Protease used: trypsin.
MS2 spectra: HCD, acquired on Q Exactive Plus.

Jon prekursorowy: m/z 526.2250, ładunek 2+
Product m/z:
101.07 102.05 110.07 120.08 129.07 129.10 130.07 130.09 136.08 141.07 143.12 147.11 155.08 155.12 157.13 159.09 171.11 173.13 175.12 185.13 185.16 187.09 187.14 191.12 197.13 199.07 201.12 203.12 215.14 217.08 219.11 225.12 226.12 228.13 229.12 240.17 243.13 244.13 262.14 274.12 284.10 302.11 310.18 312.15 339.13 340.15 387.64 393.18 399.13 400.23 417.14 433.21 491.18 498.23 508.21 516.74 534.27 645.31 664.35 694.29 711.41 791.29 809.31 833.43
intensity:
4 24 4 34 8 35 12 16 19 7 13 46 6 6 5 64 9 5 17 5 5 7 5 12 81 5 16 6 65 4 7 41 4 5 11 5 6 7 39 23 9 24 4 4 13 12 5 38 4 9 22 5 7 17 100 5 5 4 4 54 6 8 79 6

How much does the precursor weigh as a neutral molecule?
Subtract 1.00728 from the m/z and multiply the result by 2: 1050.435 Da.

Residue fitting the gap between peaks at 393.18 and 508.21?
The two peaks differ by 115.03; this matches aspartate (D), residue mass 115.03.

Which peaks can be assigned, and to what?
ion	m/z
a1	102.05
y1-H2O	129.10
y1-NH3	130.09
y1	147.11
immonium W	159.09
internal-LD-CO	201.12
a2	215.14
b2-H2O	225.12
internal-LD	229.12
b2	243.13
y2-H2O	244.13
y2	262.14
internal-DW-CO	274.12
internal-DW	302.11
y5-NH3^2	339.13
b3-H2O	340.15
y3	393.18
internal-DWD	417.14
y4-NH3	491.18
y4	508.21
y5	694.29
y6	809.31

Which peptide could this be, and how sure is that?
{"ELDWDMDK": "confident"}